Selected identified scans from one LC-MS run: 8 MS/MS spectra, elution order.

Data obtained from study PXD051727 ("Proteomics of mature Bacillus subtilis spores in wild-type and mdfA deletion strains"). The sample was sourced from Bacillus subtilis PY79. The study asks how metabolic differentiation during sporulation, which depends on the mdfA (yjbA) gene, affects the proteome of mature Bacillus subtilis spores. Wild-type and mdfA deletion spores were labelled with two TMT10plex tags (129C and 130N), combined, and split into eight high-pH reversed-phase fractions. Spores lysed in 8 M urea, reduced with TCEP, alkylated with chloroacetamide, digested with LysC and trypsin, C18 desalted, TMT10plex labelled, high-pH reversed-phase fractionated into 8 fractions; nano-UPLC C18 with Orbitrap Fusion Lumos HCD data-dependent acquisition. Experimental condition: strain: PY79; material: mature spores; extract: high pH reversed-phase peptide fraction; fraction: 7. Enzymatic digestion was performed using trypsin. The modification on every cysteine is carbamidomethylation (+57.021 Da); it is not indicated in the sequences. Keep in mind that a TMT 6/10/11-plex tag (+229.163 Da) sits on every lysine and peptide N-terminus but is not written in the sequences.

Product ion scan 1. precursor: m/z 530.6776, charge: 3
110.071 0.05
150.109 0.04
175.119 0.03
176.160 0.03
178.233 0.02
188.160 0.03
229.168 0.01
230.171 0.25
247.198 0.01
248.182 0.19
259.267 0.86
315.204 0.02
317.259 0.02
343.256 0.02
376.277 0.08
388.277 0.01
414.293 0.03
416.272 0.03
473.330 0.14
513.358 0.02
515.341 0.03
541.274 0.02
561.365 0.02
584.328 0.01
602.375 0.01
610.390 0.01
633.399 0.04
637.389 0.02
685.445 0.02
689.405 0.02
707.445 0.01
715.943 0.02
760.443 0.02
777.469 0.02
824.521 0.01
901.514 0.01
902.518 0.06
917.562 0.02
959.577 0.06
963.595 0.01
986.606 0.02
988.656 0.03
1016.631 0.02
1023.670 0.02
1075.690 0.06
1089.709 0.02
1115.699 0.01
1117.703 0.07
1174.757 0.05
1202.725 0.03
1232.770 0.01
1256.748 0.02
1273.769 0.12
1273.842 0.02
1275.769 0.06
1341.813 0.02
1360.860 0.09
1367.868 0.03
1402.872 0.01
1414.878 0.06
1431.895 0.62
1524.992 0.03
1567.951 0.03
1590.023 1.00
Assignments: {"230.171": "cleaved tag", "376.277": "y1", "388.277": "a2", "416.272": "b2", "473.330": "y2", "515.341": "b3", "602.375": "b4", "689.405": "b5", "760.443": "b6", "988.656": "y5", "1075.690": "y6", "1089.709": "a7", "1117.703": "b7", "1174.757": "y7", "1590.023": "parent"}
Candidate sequences:
- SVVSSAKPK, fairly high, 90%
Calculated mass: 1589.0121 Da

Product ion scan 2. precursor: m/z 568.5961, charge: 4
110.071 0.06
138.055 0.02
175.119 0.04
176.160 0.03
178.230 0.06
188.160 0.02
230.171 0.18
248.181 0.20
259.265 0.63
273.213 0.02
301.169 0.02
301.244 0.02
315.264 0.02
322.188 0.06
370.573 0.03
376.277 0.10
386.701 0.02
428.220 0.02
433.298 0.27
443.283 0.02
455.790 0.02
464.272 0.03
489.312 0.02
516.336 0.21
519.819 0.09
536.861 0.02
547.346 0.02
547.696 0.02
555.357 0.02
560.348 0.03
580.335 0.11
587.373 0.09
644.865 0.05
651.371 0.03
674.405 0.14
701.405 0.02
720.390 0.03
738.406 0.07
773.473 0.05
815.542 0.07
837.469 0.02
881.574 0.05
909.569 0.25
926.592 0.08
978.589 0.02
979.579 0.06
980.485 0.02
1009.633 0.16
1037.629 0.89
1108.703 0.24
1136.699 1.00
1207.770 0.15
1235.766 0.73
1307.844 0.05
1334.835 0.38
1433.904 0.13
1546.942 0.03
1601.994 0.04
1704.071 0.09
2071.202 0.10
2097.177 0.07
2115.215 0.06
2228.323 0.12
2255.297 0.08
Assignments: {"110.071": "imm. H", "230.171": "cleaved tag", "376.277": "y1", "433.298": "y2", "516.336": "y3-CH4SO", "580.335": "y3", "587.373": "y4-CH4SO", "651.371": "y4", "674.405": "y5-CH4SO", "720.390": "y5-H2O", "738.406": "y5", "773.473": "y6-CH4SO", "837.469": "y6", "881.574": "a4", "909.569": "b4", "1009.633": "a5", "1037.629": "b5", "1108.703": "a6", "1136.699": "b6", "1207.770": "a7", "1235.766": "b7", "1334.835": "b8", "1433.904": "b9", "1601.994": "b11-H2O"}
Candidate sequences:
- QKGHQVVVVVSAM[Oxidation]GK at M+1, high, 99%
Calculated mass: 2269.3549 Da

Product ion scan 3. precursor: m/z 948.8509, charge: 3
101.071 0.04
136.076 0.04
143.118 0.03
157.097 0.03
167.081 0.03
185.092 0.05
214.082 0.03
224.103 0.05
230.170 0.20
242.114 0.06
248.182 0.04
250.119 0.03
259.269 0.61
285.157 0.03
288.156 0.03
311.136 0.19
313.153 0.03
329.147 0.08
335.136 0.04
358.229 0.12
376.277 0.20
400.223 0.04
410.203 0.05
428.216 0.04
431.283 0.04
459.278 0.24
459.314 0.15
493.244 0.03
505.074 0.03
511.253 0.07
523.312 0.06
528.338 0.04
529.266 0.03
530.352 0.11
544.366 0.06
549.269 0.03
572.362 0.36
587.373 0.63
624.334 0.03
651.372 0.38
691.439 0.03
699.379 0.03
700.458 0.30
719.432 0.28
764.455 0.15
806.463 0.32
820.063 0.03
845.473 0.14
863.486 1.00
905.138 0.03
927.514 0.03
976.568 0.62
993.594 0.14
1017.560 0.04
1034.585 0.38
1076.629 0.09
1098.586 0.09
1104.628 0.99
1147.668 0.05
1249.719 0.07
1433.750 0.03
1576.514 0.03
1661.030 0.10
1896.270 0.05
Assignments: {"101.071": "imm. Q", "136.076": "imm. Y", "157.097": "internal PS-CO", "167.081": "internal PS-H2O", "185.092": "internal PS", "224.103": "internal PSG-H2O", "230.170": "cleaved tag", "242.114": "internal PSG", "285.157": "internal LGN", "288.156": "internal SVT", "313.153": "internal QPS", "329.147": "internal PSGS", "335.136": "internal GNY", "358.229": "b1", "376.277": "y1", "428.216": "internal PSGSV", "431.283": "a2", "459.278": "b2", "459.314": "y2-CH4SO", "523.312": "y2", "529.266": "internal PSGSVT", "530.352": "y3-CH4SO", "544.366": "a3", "572.362": "b3", "587.373": "y4-CH4SO", "651.372": "y4", "691.439": "a4", "700.458": "y5-CH4SO", "719.432": "b4", "764.455": "y5", "806.463": "b5", "845.473": "b6-H2O", "863.486": "b6", "927.514": "y6", "976.568": "b7", "1034.585": "y8-CH4SO", "1076.629": "a8", "1098.586": "y8", "1104.628": "b8", "1147.668": "y9-CH4SO"}
Candidate sequences:
- QTIFSGIQPSGSVTLGNYIGAM[Oxidation]K at M+1, high, 99%
Calculated mass: 2842.5305 Da

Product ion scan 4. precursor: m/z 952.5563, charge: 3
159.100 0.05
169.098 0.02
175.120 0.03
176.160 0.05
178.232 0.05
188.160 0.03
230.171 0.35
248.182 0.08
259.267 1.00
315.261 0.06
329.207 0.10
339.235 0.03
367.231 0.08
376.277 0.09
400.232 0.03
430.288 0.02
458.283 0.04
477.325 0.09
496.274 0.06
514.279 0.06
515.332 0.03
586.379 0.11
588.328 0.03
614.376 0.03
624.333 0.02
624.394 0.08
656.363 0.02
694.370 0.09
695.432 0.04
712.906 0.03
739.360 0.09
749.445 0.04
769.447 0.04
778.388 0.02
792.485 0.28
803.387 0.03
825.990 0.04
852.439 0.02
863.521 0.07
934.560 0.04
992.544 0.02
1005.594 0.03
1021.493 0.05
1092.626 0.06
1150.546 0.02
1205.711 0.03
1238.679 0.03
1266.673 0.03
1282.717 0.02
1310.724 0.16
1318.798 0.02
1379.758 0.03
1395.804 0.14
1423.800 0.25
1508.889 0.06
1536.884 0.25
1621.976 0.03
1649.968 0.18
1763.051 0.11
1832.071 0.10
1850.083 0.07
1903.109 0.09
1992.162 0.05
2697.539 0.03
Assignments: {"169.098": "internal AP", "230.171": "cleaved tag", "339.235": "a1", "367.231": "b1", "376.277": "y1", "477.325": "y2", "496.274": "b2", "586.379": "internal DKL", "624.333": "b4", "624.394": "y3", "695.432": "y4", "739.360": "b5", "792.485": "y5", "863.521": "y6", "934.560": "y7", "1005.594": "y8", "1092.626": "y9", "1205.711": "y10", "1282.717": "a8", "1310.724": "b8", "1318.798": "y11", "1395.804": "a9", "1423.800": "b9", "1508.889": "a10", "1536.884": "b10", "1621.976": "a11", "1649.968": "b11", "1763.051": "b12", "1832.071": "b13-H2O", "1850.083": "b13", "1903.109": "b14-H2O", "1992.162": "b15"}
Candidate sequences:
- HEGADVDKLILLSAAAPAFTK at M+1, high, 99%
Calculated mass: 2853.6573 Da

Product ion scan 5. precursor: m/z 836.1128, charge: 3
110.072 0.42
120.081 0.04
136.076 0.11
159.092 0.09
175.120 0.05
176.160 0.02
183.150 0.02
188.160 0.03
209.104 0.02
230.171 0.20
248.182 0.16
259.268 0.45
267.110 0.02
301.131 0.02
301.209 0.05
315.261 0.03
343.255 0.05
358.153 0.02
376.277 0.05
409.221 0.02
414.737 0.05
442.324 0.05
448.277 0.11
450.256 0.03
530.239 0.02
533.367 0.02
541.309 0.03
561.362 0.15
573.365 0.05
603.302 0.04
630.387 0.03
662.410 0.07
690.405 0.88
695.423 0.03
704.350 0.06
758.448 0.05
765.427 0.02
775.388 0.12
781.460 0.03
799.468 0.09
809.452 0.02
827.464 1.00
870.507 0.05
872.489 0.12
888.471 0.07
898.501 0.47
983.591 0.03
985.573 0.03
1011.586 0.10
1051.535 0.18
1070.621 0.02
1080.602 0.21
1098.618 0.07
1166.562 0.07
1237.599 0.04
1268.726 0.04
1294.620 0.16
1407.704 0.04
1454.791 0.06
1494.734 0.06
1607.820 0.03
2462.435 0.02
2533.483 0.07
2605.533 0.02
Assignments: {"110.072": "imm. H", "120.081": "imm. F", "136.076": "imm. Y", "175.120": "y1", "209.104": "internal HA", "230.171": "cleaved tag", "267.110": "internal EH", "301.131": "internal HY", "301.209": "b1", "358.153": "internal GHY", "409.221": "y3", "448.277": "b2", "533.367": "a3", "561.362": "b3", "603.302": "y5", "662.410": "a4", "690.405": "b4", "704.350": "y6", "775.388": "y7", "799.468": "a5", "809.452": "b5-H2O", "827.464": "b5", "870.507": "a6", "888.471": "y8", "898.501": "b6", "983.591": "a7", "1011.586": "b7", "1051.535": "y9", "1070.621": "a8", "1080.602": "b8-H2O", "1098.618": "b8", "1166.562": "y10", "1237.599": "y11", "1268.726": "b10", "1294.620": "y12", "1407.704": "y13", "1454.791": "b12", "1494.734": "y14", "1607.820": "y15"}
Candidate sequences:
- AFLEHALSLGADYLATGHYAR at M+1, high, 99%
Calculated mass: 2504.3015 Da

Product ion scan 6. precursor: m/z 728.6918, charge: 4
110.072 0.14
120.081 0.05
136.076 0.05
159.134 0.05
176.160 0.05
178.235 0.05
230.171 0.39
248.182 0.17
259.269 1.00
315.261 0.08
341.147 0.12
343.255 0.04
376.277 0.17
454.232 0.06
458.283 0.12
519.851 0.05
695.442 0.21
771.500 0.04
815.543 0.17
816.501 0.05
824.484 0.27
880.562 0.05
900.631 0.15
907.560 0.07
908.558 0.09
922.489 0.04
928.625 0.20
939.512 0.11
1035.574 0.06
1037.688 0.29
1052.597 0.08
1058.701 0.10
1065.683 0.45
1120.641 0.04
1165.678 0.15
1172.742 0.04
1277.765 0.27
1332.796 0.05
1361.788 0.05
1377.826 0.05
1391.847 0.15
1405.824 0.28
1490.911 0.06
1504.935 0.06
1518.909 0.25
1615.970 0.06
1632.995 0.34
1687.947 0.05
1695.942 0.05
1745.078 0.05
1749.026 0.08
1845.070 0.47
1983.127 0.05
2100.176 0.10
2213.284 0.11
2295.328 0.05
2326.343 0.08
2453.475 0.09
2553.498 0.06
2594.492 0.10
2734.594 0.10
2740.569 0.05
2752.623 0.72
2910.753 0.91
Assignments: {"110.072": "imm. H", "136.076": "imm. Y", "230.171": "cleaved tag", "315.261": "a1", "341.147": "internal PDQ", "343.255": "b1", "376.277": "y1", "454.232": "internal PDQL", "458.283": "b2", "695.442": "y3", "815.543": "b3", "816.501": "b10++", "824.484": "y4", "900.631": "a4", "922.489": "y5-NH3", "928.625": "b4", "939.512": "y5", "1035.574": "y6-NH3", "1037.688": "a5", "1052.597": "y6", "1065.683": "b5", "1165.678": "y7", "1277.765": "b7", "1377.826": "a8", "1391.847": "y9", "1405.824": "b8", "1490.911": "a9", "1504.935": "y10", "1518.909": "b9", "1615.970": "y11-NH3", "1632.995": "y11", "1745.078": "b11", "1845.070": "y13"}
Candidate sequences:
- IDKIHPDQLLLLIDEYRK at M+2, high, 99%
Calculated mass: 2908.7358 Da

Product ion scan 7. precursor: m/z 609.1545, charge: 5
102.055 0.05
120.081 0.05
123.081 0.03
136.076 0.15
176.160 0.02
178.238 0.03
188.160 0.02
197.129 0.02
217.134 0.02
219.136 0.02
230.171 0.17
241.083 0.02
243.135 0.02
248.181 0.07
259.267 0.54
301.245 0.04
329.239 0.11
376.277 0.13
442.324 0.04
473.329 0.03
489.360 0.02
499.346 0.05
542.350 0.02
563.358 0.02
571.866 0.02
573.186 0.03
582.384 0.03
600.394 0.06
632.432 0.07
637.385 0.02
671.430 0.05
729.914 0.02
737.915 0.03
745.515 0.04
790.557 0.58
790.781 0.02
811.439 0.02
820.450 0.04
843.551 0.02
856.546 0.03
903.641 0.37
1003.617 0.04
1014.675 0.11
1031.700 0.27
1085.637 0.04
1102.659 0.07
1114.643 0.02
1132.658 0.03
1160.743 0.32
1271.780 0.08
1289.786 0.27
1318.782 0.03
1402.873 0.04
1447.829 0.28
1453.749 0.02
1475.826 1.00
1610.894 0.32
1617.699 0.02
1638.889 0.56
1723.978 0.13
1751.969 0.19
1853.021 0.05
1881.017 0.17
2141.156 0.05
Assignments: {"102.055": "imm. E", "120.081": "imm. F", "136.076": "imm. Y", "230.171": "cleaved tag", "243.135": "internal LE", "301.245": "a1", "329.239": "b1", "376.277": "y1", "442.324": "b2", "499.346": "b3", "571.866": "y6-H2O++", "582.384": "b4-H2O", "600.394": "b4", "671.430": "b5", "790.557": "y3", "790.781": "y16+++", "811.439": "b13-NH3++", "903.641": "y4", "1014.675": "y5-NH3", "1031.700": "y5", "1085.637": "b9-NH3", "1102.659": "b9", "1160.743": "y6", "1271.780": "y7-H2O", "1289.786": "y7", "1402.873": "y8", "1447.829": "a12", "1475.826": "b12", "1610.894": "a13", "1638.889": "b13", "1723.978": "a14", "1751.969": "b14", "1853.021": "a15", "1881.017": "b15"}
Candidate sequences:
- VIGTAAGFRPFEYLEEQIGKK at M+1, high, 99%
Calculated mass: 3039.7366 Da

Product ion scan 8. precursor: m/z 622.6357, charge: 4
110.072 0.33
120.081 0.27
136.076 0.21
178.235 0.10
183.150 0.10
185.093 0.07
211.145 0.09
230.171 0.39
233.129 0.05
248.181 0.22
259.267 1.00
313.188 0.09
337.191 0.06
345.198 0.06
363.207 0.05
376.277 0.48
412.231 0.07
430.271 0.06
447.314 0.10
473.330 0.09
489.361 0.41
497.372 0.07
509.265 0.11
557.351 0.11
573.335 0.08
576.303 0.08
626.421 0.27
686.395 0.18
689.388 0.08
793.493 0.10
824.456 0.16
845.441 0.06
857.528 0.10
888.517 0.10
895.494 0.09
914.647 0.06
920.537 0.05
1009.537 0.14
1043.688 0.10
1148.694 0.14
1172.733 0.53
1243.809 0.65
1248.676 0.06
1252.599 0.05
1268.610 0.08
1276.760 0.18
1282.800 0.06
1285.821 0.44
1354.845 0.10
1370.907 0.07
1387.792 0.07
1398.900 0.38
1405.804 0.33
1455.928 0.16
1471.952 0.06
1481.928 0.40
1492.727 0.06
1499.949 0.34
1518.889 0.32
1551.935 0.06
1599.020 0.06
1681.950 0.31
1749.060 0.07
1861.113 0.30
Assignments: {"110.072": "imm. H", "120.081": "imm. F", "230.171": "cleaved tag", "376.277": "y1", "489.361": "y2", "626.421": "y3", "888.517": "y5", "914.647": "b4", "1043.688": "b5", "1172.733": "b6", "1285.821": "b7", "1370.907": "a8", "1398.900": "b8", "1471.952": "a9", "1481.928": "b9-H2O", "1499.949": "b9", "1599.020": "b10", "1861.113": "b12"}
Candidate sequences:
- LTIKEELLTVFDHLK at M+1, high, 99%
Calculated mass: 2485.5128 Da